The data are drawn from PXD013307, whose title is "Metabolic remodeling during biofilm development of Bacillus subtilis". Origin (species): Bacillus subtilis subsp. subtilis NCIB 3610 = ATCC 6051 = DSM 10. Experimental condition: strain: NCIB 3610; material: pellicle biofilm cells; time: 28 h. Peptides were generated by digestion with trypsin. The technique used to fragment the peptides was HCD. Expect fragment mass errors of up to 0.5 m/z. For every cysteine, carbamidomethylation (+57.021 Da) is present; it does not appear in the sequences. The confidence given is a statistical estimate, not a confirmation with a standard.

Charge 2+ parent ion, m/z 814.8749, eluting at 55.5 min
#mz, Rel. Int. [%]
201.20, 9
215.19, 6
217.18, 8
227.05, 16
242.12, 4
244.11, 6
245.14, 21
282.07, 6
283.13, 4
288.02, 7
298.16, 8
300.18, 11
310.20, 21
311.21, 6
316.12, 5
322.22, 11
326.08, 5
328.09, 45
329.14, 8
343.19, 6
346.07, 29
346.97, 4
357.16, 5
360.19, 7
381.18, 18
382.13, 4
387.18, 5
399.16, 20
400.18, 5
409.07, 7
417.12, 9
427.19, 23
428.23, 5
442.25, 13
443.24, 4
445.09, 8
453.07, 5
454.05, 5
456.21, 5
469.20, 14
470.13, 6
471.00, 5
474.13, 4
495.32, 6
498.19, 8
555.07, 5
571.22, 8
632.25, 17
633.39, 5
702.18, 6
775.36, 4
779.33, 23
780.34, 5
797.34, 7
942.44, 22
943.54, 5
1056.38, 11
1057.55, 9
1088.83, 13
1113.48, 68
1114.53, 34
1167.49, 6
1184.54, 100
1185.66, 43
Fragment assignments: 322.22 y2 +FR | 469.20 y3 +F | 632.25 y4 +Y | 779.33 y5 +F | 942.44 y6 +Y | 1056.38 y7 +N | 1113.48 y8 +G | 1184.54 y9 +A | 245.14 b2 +ED | 346.07 b3 +T | 445.09 b4 +V | 1167.49 y9-NH3 | 227.05 b2-H2O | 328.09 b3-H2O | 427.19 b4-H2O | 498.19 b5-H2O | 217.18 a2 | 417.12 a4 | 428.23 b4-H2O M+1 | 633.39 y4 M+1 | 780.34 y5 M+1 | 943.54 y6 M+1 | 1057.55 y7 M+1 | 1114.53 y8 M+1 | 1185.66 y9 M+1
Candidate sequences: {"EDTVAGNYFYFFR": "confident"}
PTMs: none
Formula: C78H101N17O22
Calculated mass: 1627.7307 Da
Precursor error: +2.8 ppm
Share of listed intensity explained: 66%
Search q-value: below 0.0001
Protein: UPF0354 protein YtpQ (ytpQ, O34496)
Protein positions: 165-177
Protein's organism: Bacillus subtilis